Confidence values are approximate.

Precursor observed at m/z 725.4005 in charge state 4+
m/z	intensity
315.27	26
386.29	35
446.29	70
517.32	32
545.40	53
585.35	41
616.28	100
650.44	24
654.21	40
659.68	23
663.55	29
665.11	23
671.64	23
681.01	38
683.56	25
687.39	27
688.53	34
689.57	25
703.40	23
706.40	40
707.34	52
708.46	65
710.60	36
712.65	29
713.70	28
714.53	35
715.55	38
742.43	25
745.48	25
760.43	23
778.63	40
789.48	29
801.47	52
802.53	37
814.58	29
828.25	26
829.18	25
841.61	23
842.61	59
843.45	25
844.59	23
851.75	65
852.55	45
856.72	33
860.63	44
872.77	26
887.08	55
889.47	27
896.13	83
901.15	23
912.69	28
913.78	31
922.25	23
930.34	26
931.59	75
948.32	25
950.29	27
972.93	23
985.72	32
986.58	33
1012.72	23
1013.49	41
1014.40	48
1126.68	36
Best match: IVDITSVIDGIAFQTNILALNAAVEAAR
Conf.: 90%
Mods: none
Monoisotopic mass: 2897.5862 Da
Error: -4.6 ppm
What each peak is:
| m/z | ion |
|---|---|
| 446.29 | y4 |
| 545.40 | y5 |
| 616.28 | y6 |
| 687.39 | y7 |
| 801.47 | y8 |
| 985.72 | y10 |
| 663.55 | y13(2+) |
| 851.75 | y16(2+) |
| 887.08 | y17(2+) |
| 841.61 | b8 |
| 1013.49 | b10 |
| 1126.68 | b11 |
| 901.15 | b17(2+) |

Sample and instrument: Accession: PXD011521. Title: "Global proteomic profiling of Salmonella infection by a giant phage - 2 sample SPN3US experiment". The study profiles the proteome of Salmonella enterica serovar Typhimurium cells infected with the giant phage SPN3US. It compares them with an uninfected culture at 20 minutes post infection. Each sample's gel lane was cut into six slices that were analysed separately. Protein cleavage by trypsin. Measurements were performed with LTQ Orbitrap Velos as the instrument. The fragment scans are low resolution (about ±0.5 m/z).